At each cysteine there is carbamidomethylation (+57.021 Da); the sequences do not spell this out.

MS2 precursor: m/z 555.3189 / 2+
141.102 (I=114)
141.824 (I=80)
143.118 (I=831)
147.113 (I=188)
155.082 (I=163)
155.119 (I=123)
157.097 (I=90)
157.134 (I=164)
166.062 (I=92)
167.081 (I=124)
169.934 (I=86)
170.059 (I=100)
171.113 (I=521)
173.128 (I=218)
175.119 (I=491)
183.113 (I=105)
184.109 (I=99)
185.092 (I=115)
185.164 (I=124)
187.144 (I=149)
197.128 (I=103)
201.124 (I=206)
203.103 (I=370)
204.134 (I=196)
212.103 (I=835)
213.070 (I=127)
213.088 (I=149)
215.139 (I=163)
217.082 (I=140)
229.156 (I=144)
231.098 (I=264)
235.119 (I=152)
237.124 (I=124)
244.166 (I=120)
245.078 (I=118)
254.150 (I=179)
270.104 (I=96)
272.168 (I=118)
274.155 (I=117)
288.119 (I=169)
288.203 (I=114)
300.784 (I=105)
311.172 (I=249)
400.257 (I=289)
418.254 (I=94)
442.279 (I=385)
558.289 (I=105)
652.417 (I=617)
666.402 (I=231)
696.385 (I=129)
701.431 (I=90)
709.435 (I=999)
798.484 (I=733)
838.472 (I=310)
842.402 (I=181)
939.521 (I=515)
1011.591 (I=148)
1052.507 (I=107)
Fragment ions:
  229.156 y2
  442.279 y4
  652.417 y6
  709.435 y7
  838.472 y8
  939.521 y9
  171.113 b2
  254.150 b3-H2O
  143.118 a2
  244.166 a3
  288.119 int. TEG
Match: AVTEGPLGRPL (99%)
Chemical formula: C49H84N14O15; Calculated monoisotopic mass: 1108.6241 Da; Error: -0.7 ppm; Explained intensity: 36%; Bonds covered: 6 of 10; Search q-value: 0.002; Observed mass: 1108.623 Da; Order taken from the database: A1-V2, P6-L7, G8-R9, P10-L11

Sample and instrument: The sample was sourced from Rattus norvegicus. Recorded for this sample: strain: Sprague-Dawley; material: liver; treatment: none (standard diet alone); dose: 0 mg/kg body weight; medium: standard diet; time: 12 weeks. Digestion enzyme: trypsin. For these measurements the instrument was Q Exactive and fragmentation was done by HCD.